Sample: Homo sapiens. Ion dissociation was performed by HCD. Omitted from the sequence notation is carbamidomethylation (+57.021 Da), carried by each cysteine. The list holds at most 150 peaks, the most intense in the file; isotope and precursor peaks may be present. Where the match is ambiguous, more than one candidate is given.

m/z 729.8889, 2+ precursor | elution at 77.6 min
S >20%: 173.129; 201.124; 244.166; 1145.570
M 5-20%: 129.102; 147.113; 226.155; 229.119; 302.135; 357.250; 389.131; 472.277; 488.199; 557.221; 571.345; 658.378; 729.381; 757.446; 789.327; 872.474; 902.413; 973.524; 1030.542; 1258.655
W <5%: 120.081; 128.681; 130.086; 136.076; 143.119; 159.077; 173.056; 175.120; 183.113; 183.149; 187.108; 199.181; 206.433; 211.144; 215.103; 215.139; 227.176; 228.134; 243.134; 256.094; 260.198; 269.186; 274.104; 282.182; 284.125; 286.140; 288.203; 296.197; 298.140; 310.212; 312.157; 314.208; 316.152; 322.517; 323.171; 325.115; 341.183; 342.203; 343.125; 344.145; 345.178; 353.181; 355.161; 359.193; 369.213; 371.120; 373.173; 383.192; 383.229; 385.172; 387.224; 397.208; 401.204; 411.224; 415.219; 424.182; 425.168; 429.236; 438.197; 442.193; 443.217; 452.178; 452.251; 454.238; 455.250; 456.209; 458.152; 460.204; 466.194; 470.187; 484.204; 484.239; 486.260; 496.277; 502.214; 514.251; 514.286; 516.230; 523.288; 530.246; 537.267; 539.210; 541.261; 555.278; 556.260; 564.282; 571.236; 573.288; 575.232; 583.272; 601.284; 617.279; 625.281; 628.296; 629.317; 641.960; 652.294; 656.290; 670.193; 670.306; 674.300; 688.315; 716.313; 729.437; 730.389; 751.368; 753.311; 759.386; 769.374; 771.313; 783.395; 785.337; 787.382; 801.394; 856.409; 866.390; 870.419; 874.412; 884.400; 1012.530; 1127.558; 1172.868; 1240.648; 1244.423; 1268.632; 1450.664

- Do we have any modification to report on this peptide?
  Negative.

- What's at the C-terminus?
  It is lysine (K).

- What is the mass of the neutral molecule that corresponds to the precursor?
  1457.763 Da [(m/z − 1.00728) × 2].

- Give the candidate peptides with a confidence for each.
  SLLDGTDVSVDLPK (prob. 0.99)

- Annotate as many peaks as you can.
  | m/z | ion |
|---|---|
| 173.129 | a2 |
| 201.124 | b2 |
| 244.166 | y2 |
| 1145.570 | y11 |
| 658.378 | y6 |
| 1030.542 | y10 |
| 357.250 | y3 |
| 872.474 | y8 |
| 472.277 | y4 |
| 757.446 | y7 |
| 229.119 | LD internal |
| 129.102 | y1-H2O |
| 302.135 | DVS internal |
| 1258.655 | y12 |
| 226.155 | y2-H2O |
| 389.131 | DGTD internal |
| 147.113 | y1 |
| 973.524 | y9 |
| 571.345 | y5 |
| 274.104 | DGT internal |
| 1127.558 | y11-H2O |
| 401.204 | DVSV internal |
| 183.113 | b2-H2O |
| 187.108 | VS internal |
| 286.140 | LDG internal |
| 256.094 | DGT-H2O internal |
| 314.208 | b3 |
| 373.173 | GTDV internal |
| 227.176 | LL internal |
| 415.219 | SVDL internal |
| 199.181 | LL-CO internal |
| 429.236 | b4 |
| 342.203 | LLD internal |
| 130.086 | y1-NH3 |
| 1012.530 | y10-H2O |
| 215.103 | DV internal |
| 211.144 | LP internal |
| 284.125 | DVS-H2O internal |
| 316.152 | TDV internal |
| 1240.648 | y12-H2O |
| 296.197 | b3-H2O |
| 159.077 | GT internal |
| 573.288 | y11++ |
| 173.056 | DG internal |
| 486.260 | b5 |
| 298.140 | TDV-H2O internal |
| 564.282 | y11-H2O++ |
| 411.224 | b4-H2O |
| 183.149 | LP-CO internal |
| 455.250 | y4-NH3 |
| 783.395 | b8-H2O |
| 801.394 | b8 |
| 870.419 | b9-H2O |